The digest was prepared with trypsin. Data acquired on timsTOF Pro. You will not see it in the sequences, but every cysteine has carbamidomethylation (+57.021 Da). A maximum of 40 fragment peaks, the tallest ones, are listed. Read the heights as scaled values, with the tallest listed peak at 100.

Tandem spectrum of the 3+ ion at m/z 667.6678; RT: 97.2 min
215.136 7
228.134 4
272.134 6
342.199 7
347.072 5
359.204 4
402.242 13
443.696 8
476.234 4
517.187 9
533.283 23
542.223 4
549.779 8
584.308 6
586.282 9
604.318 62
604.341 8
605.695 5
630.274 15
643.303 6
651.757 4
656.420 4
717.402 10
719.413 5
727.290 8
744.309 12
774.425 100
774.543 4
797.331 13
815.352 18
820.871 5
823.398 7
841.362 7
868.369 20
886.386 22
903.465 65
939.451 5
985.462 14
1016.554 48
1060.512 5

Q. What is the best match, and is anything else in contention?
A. DGGATDINAAVLEGIAMLNR
Probability: 90%
Next best: none

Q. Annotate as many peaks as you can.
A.
228.134,internal-IN
272.134,y2-NH3+
342.199,internal-VLE
359.204,y6++
402.242,y3+
517.187,b6+
533.283,y4+
604.318,y5+
630.274,b7+
717.402,y6+
727.290,b8-NH3+
744.309,b8+
774.425,y7+
797.331,b9-H2O+
815.352,b9+
868.369,b10-H2O+
886.386,b10+
903.465,y8+
985.462,b11+
1016.554,y9+

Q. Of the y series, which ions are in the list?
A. y3, y4, y5, y6, y7, y8 and y9.

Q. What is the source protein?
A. Inter-alpha-trypsin inhibitor heavy chain H3 isoform X1 (LOC106583443, A0A1S3P657, Salmo salar), residues 343 to 362.

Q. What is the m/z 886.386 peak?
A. The peak at m/z 886.386 comes from b10+, that is, the first 10 residues (DGGATDINAA), charge 1+.

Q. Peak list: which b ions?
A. b6, b7, b8, b9, b10 and b11.